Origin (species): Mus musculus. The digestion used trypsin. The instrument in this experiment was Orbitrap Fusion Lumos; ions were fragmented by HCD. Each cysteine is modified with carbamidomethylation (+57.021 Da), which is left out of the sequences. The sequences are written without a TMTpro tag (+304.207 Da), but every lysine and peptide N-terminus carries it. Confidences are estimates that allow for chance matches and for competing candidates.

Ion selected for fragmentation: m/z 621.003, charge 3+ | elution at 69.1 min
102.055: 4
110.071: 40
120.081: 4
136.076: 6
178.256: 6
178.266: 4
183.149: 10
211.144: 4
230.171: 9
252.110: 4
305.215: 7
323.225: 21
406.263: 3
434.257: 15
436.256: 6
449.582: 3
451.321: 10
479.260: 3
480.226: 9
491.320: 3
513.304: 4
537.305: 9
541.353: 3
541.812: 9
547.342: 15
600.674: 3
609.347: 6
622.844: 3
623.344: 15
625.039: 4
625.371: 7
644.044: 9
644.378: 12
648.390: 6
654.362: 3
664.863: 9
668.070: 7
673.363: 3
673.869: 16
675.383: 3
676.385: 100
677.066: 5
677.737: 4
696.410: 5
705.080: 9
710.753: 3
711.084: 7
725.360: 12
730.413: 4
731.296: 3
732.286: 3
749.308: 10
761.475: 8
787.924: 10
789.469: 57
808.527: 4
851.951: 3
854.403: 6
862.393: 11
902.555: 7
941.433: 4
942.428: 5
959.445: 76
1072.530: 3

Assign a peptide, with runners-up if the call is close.
- EIEIIPLQRDDES	confident, 99%

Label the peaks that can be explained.
676.385 (b3), 959.445 (y8), 789.469 (b4), 434.257 (b1), 547.342 (b2), 725.360 (int PLQRDD), 862.393 (y7), 183.149 (int IP-CO), 749.308 (y6), 480.226 (y8^2+), 761.475 (a4), 305.215 (cleaved tag), 902.555 (b5), 648.390 (a3), 211.144 (int IP), 102.055 (imm(E)), 941.433 (y8-H2O), 406.263 (a1), 731.296 (y6-H2O), 1072.530 (y9), 732.286 (y6-NH3)

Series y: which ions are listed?
y6, y7, y8 and y9.